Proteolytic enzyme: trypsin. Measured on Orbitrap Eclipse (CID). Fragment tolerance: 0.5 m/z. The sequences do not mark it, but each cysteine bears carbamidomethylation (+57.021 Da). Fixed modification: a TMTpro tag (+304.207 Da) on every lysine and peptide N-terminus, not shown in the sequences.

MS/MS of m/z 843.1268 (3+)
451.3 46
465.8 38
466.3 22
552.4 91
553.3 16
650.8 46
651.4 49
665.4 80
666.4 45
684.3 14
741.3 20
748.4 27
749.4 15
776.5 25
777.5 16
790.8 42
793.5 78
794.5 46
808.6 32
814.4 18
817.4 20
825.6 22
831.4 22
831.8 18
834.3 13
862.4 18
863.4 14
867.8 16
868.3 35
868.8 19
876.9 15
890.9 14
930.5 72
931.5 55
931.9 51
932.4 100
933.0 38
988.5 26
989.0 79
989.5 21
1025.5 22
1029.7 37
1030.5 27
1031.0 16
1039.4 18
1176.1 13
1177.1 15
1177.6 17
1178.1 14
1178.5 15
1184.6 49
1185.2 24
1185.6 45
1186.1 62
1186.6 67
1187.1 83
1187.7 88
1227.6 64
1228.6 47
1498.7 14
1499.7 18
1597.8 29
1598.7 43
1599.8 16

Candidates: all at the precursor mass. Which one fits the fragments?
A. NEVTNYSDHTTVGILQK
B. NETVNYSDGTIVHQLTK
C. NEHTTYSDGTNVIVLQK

B, sequence NETVNYSDGTIVHQLTK. Matches among the b and y ions: 8 for A, 19 for B and 3 for C.

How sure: near certain, 99%
Ion assignments:
y1+	451.3
y5++	465.8
y2+	552.4
y2+ M+1	553.3
y9++	651.4
y3+	665.4
y3+ M+1	666.4
b10-H2O++	684.3
b4+	748.4
b4+ M+1	749.4
y4-NH3+	776.5
y4-NH3+ M+1	777.5
y4+	793.5
y4+ M+1	794.5
b5+	862.4
b13++	868.3
y13++	890.9
y5+	930.5
b14++	932.4
b15++	989.0
b6+	1025.5
y6+	1029.7
b16++	1039.4
b8+	1227.6
b8+ M+1	1228.6
b11+	1498.7
b12+	1597.8